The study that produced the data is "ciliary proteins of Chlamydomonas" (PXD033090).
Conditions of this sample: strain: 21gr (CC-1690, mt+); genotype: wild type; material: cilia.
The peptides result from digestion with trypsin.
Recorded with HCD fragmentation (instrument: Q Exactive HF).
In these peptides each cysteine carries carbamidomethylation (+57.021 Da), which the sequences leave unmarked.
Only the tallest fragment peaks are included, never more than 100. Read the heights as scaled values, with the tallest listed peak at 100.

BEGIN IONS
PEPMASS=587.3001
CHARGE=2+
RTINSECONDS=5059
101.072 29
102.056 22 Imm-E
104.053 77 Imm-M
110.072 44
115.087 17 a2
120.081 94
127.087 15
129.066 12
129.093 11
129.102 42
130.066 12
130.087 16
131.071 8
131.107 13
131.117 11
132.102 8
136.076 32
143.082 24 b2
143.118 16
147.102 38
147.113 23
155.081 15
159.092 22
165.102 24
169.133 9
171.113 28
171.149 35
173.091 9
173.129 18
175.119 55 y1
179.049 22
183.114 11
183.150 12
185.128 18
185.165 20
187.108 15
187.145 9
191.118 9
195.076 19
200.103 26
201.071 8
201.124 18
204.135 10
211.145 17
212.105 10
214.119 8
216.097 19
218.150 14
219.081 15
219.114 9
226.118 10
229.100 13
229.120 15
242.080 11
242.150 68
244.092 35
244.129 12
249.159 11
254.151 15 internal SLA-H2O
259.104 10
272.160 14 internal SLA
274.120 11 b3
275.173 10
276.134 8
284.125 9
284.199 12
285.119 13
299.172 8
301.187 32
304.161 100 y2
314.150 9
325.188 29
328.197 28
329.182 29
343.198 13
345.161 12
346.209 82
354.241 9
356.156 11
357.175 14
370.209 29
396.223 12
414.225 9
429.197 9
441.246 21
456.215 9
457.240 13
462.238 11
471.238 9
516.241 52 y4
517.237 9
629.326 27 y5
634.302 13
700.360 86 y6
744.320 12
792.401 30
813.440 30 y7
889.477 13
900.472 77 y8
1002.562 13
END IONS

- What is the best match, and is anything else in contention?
  1. AAMSLALPDER | 99%

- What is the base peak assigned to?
  What appears at m/z 304.161 is y2, namely the last 2 residues (ER), charge 1+.